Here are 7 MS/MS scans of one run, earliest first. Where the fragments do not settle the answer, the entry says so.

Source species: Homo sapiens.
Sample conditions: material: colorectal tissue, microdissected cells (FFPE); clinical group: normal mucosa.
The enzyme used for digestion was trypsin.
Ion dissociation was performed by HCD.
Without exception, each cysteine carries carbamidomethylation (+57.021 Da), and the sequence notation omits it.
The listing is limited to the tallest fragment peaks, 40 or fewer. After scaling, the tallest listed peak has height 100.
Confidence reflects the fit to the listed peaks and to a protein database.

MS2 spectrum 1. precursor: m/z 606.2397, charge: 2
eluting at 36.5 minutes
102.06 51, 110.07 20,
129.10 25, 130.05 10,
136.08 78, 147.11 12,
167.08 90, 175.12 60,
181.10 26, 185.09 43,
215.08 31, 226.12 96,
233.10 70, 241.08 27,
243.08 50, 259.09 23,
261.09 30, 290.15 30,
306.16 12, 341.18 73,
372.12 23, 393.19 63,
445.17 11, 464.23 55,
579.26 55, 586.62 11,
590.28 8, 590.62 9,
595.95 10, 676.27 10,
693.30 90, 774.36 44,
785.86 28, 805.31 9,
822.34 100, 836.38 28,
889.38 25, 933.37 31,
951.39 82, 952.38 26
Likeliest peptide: EMQ[+0.9840]ENDASMR (confidence 0.99)
Modified residues: deamidation on Q3 | Bond coverage: 8 of 9 | Protein match: Cytochrome b-c1 complex subunit 1, mitochondrial (UQCRC1, P31930)
Assigned peaks:
102.06 → a1
175.12 → y1
233.10 → a2
241.08 → int. Q[+0.9840]E-H2O
243.08 → b2-H2O
259.09 → int. Q[+0.9840]E
261.09 → b2
306.16 → y2
372.12 → b3-H2O
393.19 → y3
464.23 → y4
579.26 → y5
676.27 → y6-NH3
693.30 → y6
805.31 → y7-NH3
822.34 → y7
933.37 → y8-H2O
951.39 → y8

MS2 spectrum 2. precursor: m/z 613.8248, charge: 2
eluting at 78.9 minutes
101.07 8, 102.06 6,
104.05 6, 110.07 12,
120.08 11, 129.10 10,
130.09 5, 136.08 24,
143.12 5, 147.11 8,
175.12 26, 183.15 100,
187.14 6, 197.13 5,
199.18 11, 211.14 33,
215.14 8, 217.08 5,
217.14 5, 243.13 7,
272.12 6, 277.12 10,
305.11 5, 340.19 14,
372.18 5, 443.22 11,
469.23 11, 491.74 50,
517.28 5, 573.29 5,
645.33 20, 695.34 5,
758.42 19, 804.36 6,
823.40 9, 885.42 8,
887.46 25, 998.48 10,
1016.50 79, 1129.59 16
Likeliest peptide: PIEELQNVQ[+0.9840]R (confidence 0.50); PIEELQN[+0.9840]VQR (confidence 0.45)
Same sequence; the site is what is uncertain.
Protein match: Normal mucosa of esophagus-specific gene 1 protein (NMES1, Q9C002)
Assigned peaks under the best match:
101.07 → imm(Q)
102.06 → imm(E)
175.12 → y1
183.15 → a2
211.14 → b2
215.14 → int. IE-CO
243.13 → int. IE
340.19 → b3
372.18 → int. IEE
469.23 → b4
517.28 → y4
645.33 → y5
758.42 → y6
887.46 → y7
998.48 → y8-H2O
1016.50 → y8
1129.59 → y9

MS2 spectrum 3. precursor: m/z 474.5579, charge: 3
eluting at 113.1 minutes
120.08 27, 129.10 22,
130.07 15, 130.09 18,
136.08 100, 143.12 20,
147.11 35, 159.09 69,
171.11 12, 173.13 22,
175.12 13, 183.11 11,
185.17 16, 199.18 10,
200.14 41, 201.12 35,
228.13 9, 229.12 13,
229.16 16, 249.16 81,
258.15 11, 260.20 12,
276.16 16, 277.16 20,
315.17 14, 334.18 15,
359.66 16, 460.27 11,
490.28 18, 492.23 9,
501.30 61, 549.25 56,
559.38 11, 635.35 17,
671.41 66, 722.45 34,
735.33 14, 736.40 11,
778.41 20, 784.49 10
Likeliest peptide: NSLLN[+0.9840]GSWGSEEK (confidence 0.98)
Modified residues: deamidation on N5 | Bond coverage: 6 of 12 | Protein match: Galectin-4 (LGALS4, P56470)
Assigned peaks:
129.10 → y1-H2O
130.09 → y1-NH3
147.11 → y1
159.09 → imm(W)
258.15 → y2-H2O
276.16 → y2
315.17 → b3
359.66 → y6-NH3²⁺
492.23 → y4
549.25 → y5
735.33 → y6

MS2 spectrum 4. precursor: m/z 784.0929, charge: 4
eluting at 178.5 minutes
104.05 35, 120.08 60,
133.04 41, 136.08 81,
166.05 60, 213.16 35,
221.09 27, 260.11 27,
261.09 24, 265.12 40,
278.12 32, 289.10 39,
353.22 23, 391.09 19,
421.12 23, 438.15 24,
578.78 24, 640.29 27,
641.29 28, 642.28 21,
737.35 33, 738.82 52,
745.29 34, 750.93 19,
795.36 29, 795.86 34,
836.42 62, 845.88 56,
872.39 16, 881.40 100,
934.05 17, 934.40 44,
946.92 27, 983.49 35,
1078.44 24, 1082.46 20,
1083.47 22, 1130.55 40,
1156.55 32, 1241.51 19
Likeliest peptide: YGIPGSICDDYMATLCCPHCTLCQIK (confidence 0.90)
Modified residues: only the fixed ones | Bond coverage: 9 of 25 | Protein match: Placenta-specific gene 8 protein (PLAC8, Q9NZF1)
Assigned peaks:
104.05 → imm(M)
133.04 → imm(C(cam))
136.08 → imm(Y)
221.09 → b2
391.09 → int. CDD
578.78 → y9²⁺
738.82 → y11²⁺
795.36 → y12²⁺
795.86 → y12²⁺ 13C
845.88 → y13²⁺
872.39 → y14-H2O²⁺
881.40 → y14²⁺
934.05 → y23³⁺
946.92 → y15²⁺
1078.44 → b10
1156.55 → y9
1241.51 → b11

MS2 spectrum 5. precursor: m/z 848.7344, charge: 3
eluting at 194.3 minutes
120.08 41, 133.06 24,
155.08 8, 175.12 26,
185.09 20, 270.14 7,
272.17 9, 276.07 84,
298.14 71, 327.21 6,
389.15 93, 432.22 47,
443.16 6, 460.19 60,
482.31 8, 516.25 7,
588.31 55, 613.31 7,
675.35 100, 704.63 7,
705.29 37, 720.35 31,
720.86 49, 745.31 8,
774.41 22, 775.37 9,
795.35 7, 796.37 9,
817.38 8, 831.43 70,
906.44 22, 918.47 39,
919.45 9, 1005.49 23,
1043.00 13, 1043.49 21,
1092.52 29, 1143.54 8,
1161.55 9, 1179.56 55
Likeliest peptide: DCLAPSTLCSFISSSSGVSGVGAER (confidence 0.99)
Modified residues: only the fixed ones | Bond coverage: 14 of 24 | Protein match: Calcium/calmodulin-dependent protein kinase type 1D (CAMK1D, Q8IU85)
Assigned peaks:
120.08 → imm(F)
175.12 → y1
185.09 → int. PS
276.07 → b2
389.15 → b3
432.22 → y4
460.19 → b4
588.31 → y6
675.35 → y7
745.31 → b7
774.41 → y8
831.43 → y9
918.47 → y10
1005.49 → y11
1043.00 → y21²⁺
1092.52 → y12
1161.55 → y13-H2O
1179.56 → y13

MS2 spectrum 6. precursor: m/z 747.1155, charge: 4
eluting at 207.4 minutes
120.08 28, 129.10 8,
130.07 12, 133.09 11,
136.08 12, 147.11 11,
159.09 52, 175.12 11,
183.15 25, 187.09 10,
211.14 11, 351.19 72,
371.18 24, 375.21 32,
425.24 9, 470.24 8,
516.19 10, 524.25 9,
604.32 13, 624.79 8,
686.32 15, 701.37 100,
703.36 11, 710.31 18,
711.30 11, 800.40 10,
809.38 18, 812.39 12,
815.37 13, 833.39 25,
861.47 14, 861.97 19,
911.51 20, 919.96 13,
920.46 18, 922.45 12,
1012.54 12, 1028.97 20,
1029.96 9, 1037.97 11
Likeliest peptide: CPIVDTFWQTETGGHMLTPLPGATPMK (confidence 0.90)
Modified residues: only the fixed ones | Bond coverage: 11 of 26 | Protein match: Acetyl-coenzyme A synthetase, cytoplasmic (ACSS2, Q9NR19)
Assigned peaks:
120.08 → imm(F)
129.10 → y1-H2O
147.11 → y1
159.09 → imm(W)
183.15 → int. PI-CO
211.14 → int. PI
351.19 → y7²⁺
371.18 → b3
375.21 → y3
425.24 → int. PIVD
470.24 → b4
604.32 → y6
686.32 → b6
701.37 → y7
815.37 → b7-H2O
833.39 → b7
911.51 → y9
919.96 → y18²⁺
920.46 → y18²⁺ 13C
1012.54 → y10
1028.97 → b18-H2O²⁺
1037.97 → b18²⁺

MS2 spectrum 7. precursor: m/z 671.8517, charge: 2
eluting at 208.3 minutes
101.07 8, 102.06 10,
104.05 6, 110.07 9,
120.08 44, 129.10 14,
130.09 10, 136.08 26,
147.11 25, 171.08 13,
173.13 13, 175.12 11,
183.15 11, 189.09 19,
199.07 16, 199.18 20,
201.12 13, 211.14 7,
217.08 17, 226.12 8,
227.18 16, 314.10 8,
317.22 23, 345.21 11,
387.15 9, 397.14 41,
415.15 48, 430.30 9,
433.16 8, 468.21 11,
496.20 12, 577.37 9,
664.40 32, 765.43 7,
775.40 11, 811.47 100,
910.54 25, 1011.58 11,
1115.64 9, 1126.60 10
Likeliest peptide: ESN[+0.9840]TVFSFLGLK (confidence 0.99)
Modified residues: deamidation on N3 | Bond coverage: 9 of 11 | Protein match: SH3 domain-binding glutamic acid-rich-like protein 2 (SH3BGRL2, Q9UJC5)
Assigned peaks:
102.06 → a1
120.08 → imm(F)
129.10 → y1-H2O
130.09 → y1-NH3
147.11 → y1
173.13 → int. TV-CO
189.09 → a2
199.07 → b2-H2O
201.12 → int. TV
217.08 → b2
314.10 → b3-H2O
317.22 → y3
415.15 → b4-H2O
430.30 → y4
433.16 → b4
577.37 → y5
664.40 → y6
811.47 → y7
910.54 → y8
1011.58 → y9
1126.60 → y10